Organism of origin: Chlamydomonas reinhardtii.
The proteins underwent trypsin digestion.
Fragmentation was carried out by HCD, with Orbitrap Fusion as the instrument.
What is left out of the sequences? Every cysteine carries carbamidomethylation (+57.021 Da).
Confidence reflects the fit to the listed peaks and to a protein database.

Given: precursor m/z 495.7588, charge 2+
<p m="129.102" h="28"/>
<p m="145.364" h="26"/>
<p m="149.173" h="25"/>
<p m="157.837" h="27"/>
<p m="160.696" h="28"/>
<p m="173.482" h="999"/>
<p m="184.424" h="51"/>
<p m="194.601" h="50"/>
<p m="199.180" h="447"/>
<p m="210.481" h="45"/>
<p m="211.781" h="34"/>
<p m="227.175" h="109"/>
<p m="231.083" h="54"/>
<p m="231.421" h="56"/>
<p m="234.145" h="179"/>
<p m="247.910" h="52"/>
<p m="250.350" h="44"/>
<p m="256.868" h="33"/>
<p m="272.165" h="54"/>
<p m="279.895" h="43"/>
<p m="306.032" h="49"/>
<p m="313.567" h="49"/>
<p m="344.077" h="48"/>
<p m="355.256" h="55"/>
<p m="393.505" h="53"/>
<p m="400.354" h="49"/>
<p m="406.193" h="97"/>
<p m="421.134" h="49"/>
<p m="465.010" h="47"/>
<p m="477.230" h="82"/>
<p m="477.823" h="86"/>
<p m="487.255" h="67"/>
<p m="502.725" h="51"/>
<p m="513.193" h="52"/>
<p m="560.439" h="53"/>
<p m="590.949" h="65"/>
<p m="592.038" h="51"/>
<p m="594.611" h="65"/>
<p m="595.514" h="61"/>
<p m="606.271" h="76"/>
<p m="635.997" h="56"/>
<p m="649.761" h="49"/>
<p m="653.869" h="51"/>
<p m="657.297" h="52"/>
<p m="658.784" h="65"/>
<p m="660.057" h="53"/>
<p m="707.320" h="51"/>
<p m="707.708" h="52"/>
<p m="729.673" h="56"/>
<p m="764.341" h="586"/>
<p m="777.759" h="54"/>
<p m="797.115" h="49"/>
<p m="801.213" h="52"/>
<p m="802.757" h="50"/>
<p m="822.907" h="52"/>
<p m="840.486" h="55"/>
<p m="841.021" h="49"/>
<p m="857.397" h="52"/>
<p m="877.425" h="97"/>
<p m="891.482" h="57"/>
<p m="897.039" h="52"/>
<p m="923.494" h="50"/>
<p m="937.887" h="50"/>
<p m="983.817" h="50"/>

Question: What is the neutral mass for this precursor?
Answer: 989.503 Da; that is (m/z − 1.00728) times 2.

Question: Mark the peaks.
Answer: 234.145 [y2 +SK]; 406.193 [y4 +GN(deam)]; 477.230 [y5 +A]; 606.271 [y6 +E]; 707.320 [y7 +T]; 764.341 [y8 +G]; 877.425 [y9 +L]; 227.175 [b2 +LL]; 129.102 [y1-H2O]; 199.180 [a2]

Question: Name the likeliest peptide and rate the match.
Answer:
  LLGTEAGN(deam)SK - secure